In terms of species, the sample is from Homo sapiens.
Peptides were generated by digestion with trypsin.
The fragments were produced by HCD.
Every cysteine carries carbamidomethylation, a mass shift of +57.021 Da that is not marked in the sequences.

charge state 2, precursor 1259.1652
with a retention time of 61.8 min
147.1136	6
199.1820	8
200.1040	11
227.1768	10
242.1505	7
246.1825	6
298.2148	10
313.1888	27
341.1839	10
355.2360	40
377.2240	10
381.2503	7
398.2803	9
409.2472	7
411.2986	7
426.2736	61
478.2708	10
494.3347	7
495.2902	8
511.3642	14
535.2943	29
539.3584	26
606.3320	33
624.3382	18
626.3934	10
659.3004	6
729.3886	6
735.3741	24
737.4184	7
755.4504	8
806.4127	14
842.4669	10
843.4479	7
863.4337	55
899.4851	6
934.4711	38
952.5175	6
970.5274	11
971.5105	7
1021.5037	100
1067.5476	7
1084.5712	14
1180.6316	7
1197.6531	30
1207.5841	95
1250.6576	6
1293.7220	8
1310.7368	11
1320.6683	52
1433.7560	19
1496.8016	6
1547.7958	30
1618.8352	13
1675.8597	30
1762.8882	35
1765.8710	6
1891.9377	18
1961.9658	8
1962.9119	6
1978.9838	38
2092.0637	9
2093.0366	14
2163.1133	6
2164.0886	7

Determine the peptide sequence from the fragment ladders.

The neutral mass of the precursor (m/z 1259.1652, 2+) is 2516.316 Da.

In the y series, reading runs from the C-terminus and begins at water plus a proton (19.018):
y1 147.1136: +128.0958 = K
y2 246.1825: +99.0689 = V
y3 377.2240: +131.0415 = M
y4 478.2708: +101.0468 = T
y5 535.2943: +57.0235 = G
y6 606.3320: +71.0377 = A
y7 735.3741: +129.0421 = E
y8 806.4127: +71.0386 = A
y9 863.4337: +57.0210 = G
y10 934.4711: +71.0374 = A
y11 1021.5037: +87.0326 = S
y12 1207.5841: +186.0804 = W
y13 1320.6683: +113.0842 = L/I
y14 1433.7560: +113.0877 = L/I
y15 1547.7958: +114.0398 = N
y16 1618.8352: +71.0394 = A
y17 1675.8597: +57.0245 = G
y18 1762.8882: +87.0285 = S
y19 1891.9377: +129.0495 = E
y21 2092.0637: +200.1260 = perhaps L/I + S, or T + V (order unknown)
Gap from the last y ion to MH+: 425.26 = a gap, not read here

Reading the b ions from the N-terminus, with a proton (1.007) as the start:
b2 227.1768: +226.1695 = a gap consistent with L/I + L/I
b3 355.2360: +128.0592 = Q
b4 426.2736: +71.0376 = A
b5 539.3584: +113.0848 = L/I
b6 626.3934: +87.0350 = S
b8 842.4669: +216.0735 = perhaps D + T, or E + S (order unknown)
b9 899.4851: +57.0182 = G
b10 970.5274: +71.0423 = A
b11 1084.5712: +114.0438 = N
b12 1197.6531: +113.0819 = L/I
b13 1310.7368: +113.0837 = L/I

Sequence with mass gaps: [gap 226.1695]QALSESGANLLWSAGAEAGTMVK. L is written for L/I.

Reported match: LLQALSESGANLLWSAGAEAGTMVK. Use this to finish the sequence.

Gap 226.1695 -> LL (226.168)
Total: 2516.294 Da calculated, 2516.316 Da from the precursor.

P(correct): 99%
Assigned peaks:
147.1136,y1+
199.1820,a2+
200.1040,internal-QA
227.1768,b2+
242.1505,internal-LQ
246.1825,y2+
313.1888,internal-LQA
355.2360,b3+
377.2240,y3+
398.2803,a4+
409.2472,b4-NH3+
426.2736,b4+
478.2708,y4+
511.3642,a5+
535.2943,y5+
539.3584,b5+
606.3320,y6+
626.3934,b6+
735.3741,y7+
737.4184,b7-H2O+
806.4127,y8+
842.4669,b8+
863.4337,y9+
899.4851,b9+
934.4711,y10+
952.5175,b10-H2O+
970.5274,b10+
1021.5037,y11+
1067.5476,b11-NH3+
1084.5712,b11+
1180.6316,b12-NH3+
1197.6531,b12+
1207.5841,y12+
1250.6576,prec-NH3++
1293.7220,b13-NH3+
1310.7368,b13+
1320.6683,y13+
1433.7560,y14+
1547.7958,y15+
1618.8352,y16+
1675.8597,y17+
1762.8882,y18+
1891.9377,y19+
2092.0637,y21+